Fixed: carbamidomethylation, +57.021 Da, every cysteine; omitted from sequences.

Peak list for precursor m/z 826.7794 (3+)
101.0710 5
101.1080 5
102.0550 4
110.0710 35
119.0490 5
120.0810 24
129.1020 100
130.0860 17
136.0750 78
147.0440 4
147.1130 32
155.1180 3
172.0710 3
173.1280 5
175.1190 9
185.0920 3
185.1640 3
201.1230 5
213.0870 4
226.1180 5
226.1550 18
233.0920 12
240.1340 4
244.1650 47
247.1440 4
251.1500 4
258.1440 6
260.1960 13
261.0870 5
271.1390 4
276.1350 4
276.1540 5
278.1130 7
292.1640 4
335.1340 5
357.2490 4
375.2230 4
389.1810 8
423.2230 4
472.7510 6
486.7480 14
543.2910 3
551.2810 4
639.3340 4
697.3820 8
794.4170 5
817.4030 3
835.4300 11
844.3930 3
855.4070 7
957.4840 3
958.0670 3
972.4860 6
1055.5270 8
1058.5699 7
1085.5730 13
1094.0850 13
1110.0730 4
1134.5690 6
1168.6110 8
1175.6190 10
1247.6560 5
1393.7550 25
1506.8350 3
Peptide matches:
  KYASSANLHLPKLSISETYDLK, near certain
Calculated monoisotopic mass: 2477.3166 Da
Precursor error: -0.1 ppm
Share of listed intensity explained: 67%
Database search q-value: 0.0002
Taxon: Bos taurus
Neutral mass: 2477.316 Da
Ion assignments: 101.11 a1; 102.06 imm E; 110.07 imm H; 129.10 y1-H2O; 130.09 y1-NH3; 136.08 imm Y; 147.11 y1; 173.13 int LS-CO; 201.12 int LS; 226.16 int PK; 251.15 int LH; 260.20 y2; 292.16 b2; 375.22 y3; 486.75 b9(2+); 543.29 b10(2+); 639.33 y5; 697.38 y12(2+); 835.43 b8; 855.41 y7; 972.49 b9; 1055.53 y9; 1058.57 y19(2+); 1085.57 b10; 1094.09 y20(2+); 1110.07 b20(2+); 1168.61 y10; 1175.62 y21(2+); 1393.76 y12; 1506.84 y13

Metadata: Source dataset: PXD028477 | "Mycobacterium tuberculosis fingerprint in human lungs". Species in the dataset: Homo sapiens and Mycobacterium tuberculosis H37Rv. Digestion of the proteins employed trypsin. What were the spectra measured on? Q Exactive HF-X.